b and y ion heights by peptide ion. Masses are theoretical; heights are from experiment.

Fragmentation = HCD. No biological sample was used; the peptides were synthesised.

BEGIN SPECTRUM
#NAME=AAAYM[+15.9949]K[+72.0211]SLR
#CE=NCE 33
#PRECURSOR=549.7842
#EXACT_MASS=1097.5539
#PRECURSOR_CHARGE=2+
mass  Abund  ion
143.081  265  b2
175.119  464  y1
214.119  999  b3
288.203  51  y2
361.697  33  y5^2+
375.235  57  y3
377.182  15  b4
443.229  92  y6^2+
575.351  146  y4
722.387  165  y5
885.450  125  y6
956.487  101  y7
END SPECTRUM

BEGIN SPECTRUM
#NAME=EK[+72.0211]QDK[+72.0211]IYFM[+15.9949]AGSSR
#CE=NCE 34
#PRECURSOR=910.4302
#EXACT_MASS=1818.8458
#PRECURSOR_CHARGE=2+
mass  Abund  ion
175.119  149  y1
262.151  109  y2
330.166  336  b2
406.204  262  y4
477.242  378  y5
624.277  207  y6
771.345  458  y7
934.409  999  y8
1047.493  371  y9
1247.609  162  y10
1362.636  243  y11
1490.694  174  y12
END SPECTRUM

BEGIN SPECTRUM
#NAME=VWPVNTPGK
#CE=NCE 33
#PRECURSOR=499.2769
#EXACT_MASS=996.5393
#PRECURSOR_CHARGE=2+
mass  Abund  ion
147.113  148  y1
204.134  50  y2
286.155  224  b2
301.187  349  y3
356.703  281  y7^2+
402.235  76  y4
449.743  17  y8^2+
516.278  149  y5
615.346  109  y6
712.399  999  y7
END SPECTRUM

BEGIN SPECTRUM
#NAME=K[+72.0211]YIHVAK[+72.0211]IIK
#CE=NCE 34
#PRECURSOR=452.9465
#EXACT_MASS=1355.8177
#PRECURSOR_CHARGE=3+
mass  Abund  ion
147.113  840  y1
187.144  219  y3^2+
260.197  483  y2
307.668  269  b4^2+
364.187  337  b2
373.281  235  y3
440.784  756  y7^2+
477.271  379  b3
492.779  163  b7^2+
497.326  145  y8^2+
573.397  283  y4
614.330  500  b4
644.434  999  y5
713.398  204  b5
743.503  580  y6
784.435  754  b6
880.561  245  y7
984.551  406  b7
END SPECTRUM

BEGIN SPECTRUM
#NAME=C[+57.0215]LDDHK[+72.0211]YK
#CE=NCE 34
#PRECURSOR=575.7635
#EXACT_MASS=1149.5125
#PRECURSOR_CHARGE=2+
mass  Abund  ion
147.113  427  y1
310.176  262  y2
324.179  65  y4^2+
381.693  67  y5^2+
439.206  120  y6^2+
495.748  168  y7^2+
510.292  367  y3
647.351  357  y4
762.378  269  y5
877.405  999  y6
990.489  226  y7
END SPECTRUM

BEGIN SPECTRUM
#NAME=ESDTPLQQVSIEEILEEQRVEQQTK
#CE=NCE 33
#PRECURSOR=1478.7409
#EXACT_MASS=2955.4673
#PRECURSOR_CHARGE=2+
mass  Abund  ion
433.157  391  b4
504.278  229  y4
771.352  433  b7
1016.548  493  y8
1093.569  325  y18^2+
1145.591  427  y9
1262.666  999  y21^2+
1274.634  325  y10
1313.190  259  y22^2+
1387.718  553  y11
1500.802  361  y12
1758.887  613  y14
1959.003  408  y16
END SPECTRUM

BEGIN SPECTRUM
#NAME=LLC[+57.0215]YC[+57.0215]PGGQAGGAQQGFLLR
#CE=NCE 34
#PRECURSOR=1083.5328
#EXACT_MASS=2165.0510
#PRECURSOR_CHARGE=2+
mass  Abund  ion
175.119  764  y1
227.175  239  b2
288.203  126  y2
387.206  515  b3
401.287  136  y3
605.377  146  y5
728.886  140  y15^2+
733.436  118  y6
989.553  118  y9
1046.574  535  y10
1117.611  281  y11
1359.713  133  y14
1456.766  999  y15
1616.796  195  y16
END SPECTRUM

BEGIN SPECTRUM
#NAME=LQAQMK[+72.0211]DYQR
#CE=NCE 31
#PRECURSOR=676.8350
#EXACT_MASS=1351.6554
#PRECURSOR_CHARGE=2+
mass  Abund  ion
175.119  220  y1
242.150  812  b2
303.178  127  y2
313.187  313  b3
391.196  46  y5^2+
441.246  27  b4
444.218  32  b7^2+
456.716  98  y6^2+
466.241  233  y3
572.286  26  b5
581.268  261  y4
620.293  62  y9^2+
781.384  377  y5
887.429  18  b7
912.424  445  y6
1040.483  248  y7
1111.520  999  y8
END SPECTRUM

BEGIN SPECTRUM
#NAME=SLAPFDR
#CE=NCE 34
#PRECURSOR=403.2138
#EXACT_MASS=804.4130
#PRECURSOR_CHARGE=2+
mass  Abund  ion
175.119  757  y1
201.123  755  b2
267.637  464  y4^2+
272.160  28  b3
290.146  102  y2
437.214  436  y3
534.267  999  y4
605.304  807  y5
718.388  13  y6
END SPECTRUM

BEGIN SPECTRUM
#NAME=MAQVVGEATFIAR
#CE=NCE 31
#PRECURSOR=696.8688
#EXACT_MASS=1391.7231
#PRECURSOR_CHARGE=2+
mass  Abund  ion
175.119  999  y1
203.085  237  b2
246.156  128  y2
331.143  306  b3
359.240  24  y3
430.212  38  b4
506.309  176  y4
607.356  70  y5
678.393  221  y6
864.457  378  y8
963.526  397  y9
1034.498  9  b10
1062.594  98  y10
1218.619  55  b12
END SPECTRUM

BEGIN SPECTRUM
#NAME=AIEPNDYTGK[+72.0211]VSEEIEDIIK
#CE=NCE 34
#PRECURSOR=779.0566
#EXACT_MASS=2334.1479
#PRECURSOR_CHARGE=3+
mass  Abund  ion
147.113  421  y1
185.128  663  b2
260.197  342  y2
314.171  99  b3
373.281  165  y3
488.308  272  y4
617.350  392  y5
730.435  397  y6
803.357  110  b7
859.477  492  y7
988.520  357  y8
1075.552  999  y9
1161.542  138  b10
1174.620  491  y10
1431.758  131  y12
END SPECTRUM

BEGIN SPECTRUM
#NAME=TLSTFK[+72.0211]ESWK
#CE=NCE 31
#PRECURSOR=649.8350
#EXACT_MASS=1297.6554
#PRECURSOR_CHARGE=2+
mass  Abund  ion
147.113  295  y1
215.139  999  b2
333.192  103  y2
420.224  93  y3
448.729  11  y6^2+
499.253  109  y7^2+
549.267  151  y4
576.782  18  b9^2+
749.383  168  y5
879.446  27  b7
896.451  123  y6
997.499  158  y7
1084.531  535  y8
1197.615  20  y9
END SPECTRUM

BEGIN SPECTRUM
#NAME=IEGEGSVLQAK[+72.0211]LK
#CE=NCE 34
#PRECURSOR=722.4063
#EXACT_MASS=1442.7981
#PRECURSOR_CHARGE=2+
mass  Abund  ion
147.113  184  y1
243.134  642  b2
260.197  159  y2
300.155  283  b3
429.198  49  b4
460.313  324  y3
531.350  479  y4
573.251  11  b6
659.409  436  y5
665.864  10  y12^2+
672.320  38  b7
772.493  851  y6
871.561  354  y7
913.463  10  b9
958.593  212  y8
984.500  13  b10
1015.615  762  y9
1144.657  123  y10
1201.679  999  y11
1330.721  206  y12
END SPECTRUM

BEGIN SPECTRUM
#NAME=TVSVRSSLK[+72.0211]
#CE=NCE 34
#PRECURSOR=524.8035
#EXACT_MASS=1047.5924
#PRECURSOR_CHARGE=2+
mass  Abund  ion
201.123  999  b2
219.134  601  y1
288.155  378  b3
630.357  801  b6
717.389  411  b7
END SPECTRUM